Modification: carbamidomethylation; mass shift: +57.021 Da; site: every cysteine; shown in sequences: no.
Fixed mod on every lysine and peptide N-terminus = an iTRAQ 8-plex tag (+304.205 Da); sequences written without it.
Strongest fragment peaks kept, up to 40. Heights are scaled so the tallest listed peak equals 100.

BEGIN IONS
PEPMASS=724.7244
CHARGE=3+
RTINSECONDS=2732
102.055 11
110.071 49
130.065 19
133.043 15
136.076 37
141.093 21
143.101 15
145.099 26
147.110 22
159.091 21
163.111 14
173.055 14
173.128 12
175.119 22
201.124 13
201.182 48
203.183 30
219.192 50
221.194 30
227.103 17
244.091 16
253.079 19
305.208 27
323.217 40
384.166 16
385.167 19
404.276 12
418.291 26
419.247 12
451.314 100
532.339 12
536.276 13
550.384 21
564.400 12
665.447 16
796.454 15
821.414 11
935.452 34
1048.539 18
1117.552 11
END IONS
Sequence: NLCEGGISLQDMVK
Probability: 99%
Alternatives: none in contention
Calculated monoisotopic mass: 2171.1540 Da
Explained intensity: 28%
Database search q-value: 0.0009
Protein's organism: Penaeus vannamei
Ion assignments:
* 451.31 = y1
* 550.38 = y2
* 796.45 = y4
* 532.34 = b2
* 821.41 = b4
* 935.45 = b6
* 1048.54 = b7
* 1117.55 = b8-18
* 244.09 = internal EGG
* 102.06 = Imm-E
* 133.04 = Imm-C(cam)

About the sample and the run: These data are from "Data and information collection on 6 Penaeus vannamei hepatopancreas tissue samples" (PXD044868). The sample was obtained from Penaeus vannamei. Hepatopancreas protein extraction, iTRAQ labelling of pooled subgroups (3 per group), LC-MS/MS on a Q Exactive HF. Sample details: material: hepatopancreas; treatment: white spot syndrome virus infection; time: 12 h post infection. Digestion: trypsin. Analysis was carried out on Q Exactive HF.